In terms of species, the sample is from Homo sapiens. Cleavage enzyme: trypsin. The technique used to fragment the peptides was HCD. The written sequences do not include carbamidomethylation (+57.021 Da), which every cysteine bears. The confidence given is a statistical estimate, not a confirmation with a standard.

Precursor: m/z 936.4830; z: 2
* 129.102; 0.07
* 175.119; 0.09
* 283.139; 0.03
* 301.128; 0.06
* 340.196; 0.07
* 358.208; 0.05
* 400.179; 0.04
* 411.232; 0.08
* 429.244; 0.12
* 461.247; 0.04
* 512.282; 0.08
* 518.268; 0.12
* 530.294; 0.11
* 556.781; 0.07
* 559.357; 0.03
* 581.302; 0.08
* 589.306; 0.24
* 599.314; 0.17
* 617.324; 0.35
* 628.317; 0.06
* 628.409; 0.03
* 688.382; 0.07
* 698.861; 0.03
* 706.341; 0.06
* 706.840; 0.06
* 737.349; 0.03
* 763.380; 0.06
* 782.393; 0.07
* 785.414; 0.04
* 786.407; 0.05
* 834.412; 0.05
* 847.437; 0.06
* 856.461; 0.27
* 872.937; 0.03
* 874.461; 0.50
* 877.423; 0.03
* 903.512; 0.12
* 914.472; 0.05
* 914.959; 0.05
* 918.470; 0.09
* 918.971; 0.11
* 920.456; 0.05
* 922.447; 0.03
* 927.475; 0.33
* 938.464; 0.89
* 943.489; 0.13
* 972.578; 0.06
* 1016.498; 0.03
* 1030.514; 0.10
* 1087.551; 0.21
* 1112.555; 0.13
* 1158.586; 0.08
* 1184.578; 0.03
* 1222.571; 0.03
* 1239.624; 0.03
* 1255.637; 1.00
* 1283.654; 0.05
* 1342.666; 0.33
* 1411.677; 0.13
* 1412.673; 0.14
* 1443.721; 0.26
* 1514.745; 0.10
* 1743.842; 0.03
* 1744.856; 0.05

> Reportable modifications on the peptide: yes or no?
None to report.

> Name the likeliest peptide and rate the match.
KAGTATSPAGSSPAVAGGTQR
Posterior probability: 99%

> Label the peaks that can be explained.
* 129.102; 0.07 [unassigned]
* 175.119; 0.09 [y1]
* 283.139; 0.03 [unassigned]
* 301.128; 0.06 [unassigned]
* 340.196; 0.07 [b4-H2O]
* 358.208; 0.05 [b4]
* 400.179; 0.04 [internal-PAGSS]
* 411.232; 0.08 [b5-H2O]
* 429.244; 0.12 [b5]
* 461.247; 0.04 [y4]
* 512.282; 0.08 [b6-H2O]
* 518.268; 0.12 [y5]
* 530.294; 0.11 [b6]
* 556.781; 0.07 [unassigned]
* 559.357; 0.03 [unassigned]
* 581.302; 0.08 [unassigned]
* 589.306; 0.24 [y6]
* 599.314; 0.17 [b7-H2O]
* 617.324; 0.35 [b7]
* 628.317; 0.06 [y14²⁺]
* 628.409; 0.03 [unassigned]
* 688.382; 0.07 [y7]
* 698.861; 0.03 [unassigned]
* 706.341; 0.06 [unassigned]
* 706.840; 0.06 [unassigned]
* 737.349; 0.03 [unassigned]
* 763.380; 0.06 [unassigned]
* 782.393; 0.07 [unassigned]
* 785.414; 0.04 [b9]
* 786.407; 0.05 [unassigned]
* 834.412; 0.05 [unassigned]
* 847.437; 0.06 [unassigned]
* 856.461; 0.27 [y9]
* 872.937; 0.03 [unassigned]
* 874.461; 0.50 [unassigned]
* 877.423; 0.03 [unassigned]
* 903.512; 0.12 [unassigned]
* 914.472; 0.05 [unassigned]
* 914.959; 0.05 [unassigned]
* 918.470; 0.09 [unassigned]
* 918.971; 0.11 [unassigned]
* 920.456; 0.05 [unassigned]
* 922.447; 0.03 [unassigned]
* 927.475; 0.33 [p-H2O²⁺]
* 938.464; 0.89 [unassigned]
* 943.489; 0.13 [y10]
* 972.578; 0.06 [unassigned]
* 1016.498; 0.03 [b12]
* 1030.514; 0.10 [y11]
* 1087.551; 0.21 [y12]
* 1112.555; 0.13 [unassigned]
* 1158.586; 0.08 [y13]
* 1184.578; 0.03 [b14]
* 1222.571; 0.03 [unassigned]
* 1239.624; 0.03 [unassigned]
* 1255.637; 1.00 [y14]
* 1283.654; 0.05 [b15]
* 1342.666; 0.33 [y15]
* 1411.677; 0.13 [unassigned]
* 1412.673; 0.14 [unassigned]
* 1443.721; 0.26 [y16]
* 1514.745; 0.10 [y17]
* 1743.842; 0.03 [y20]
* 1744.856; 0.05 [y20 13C]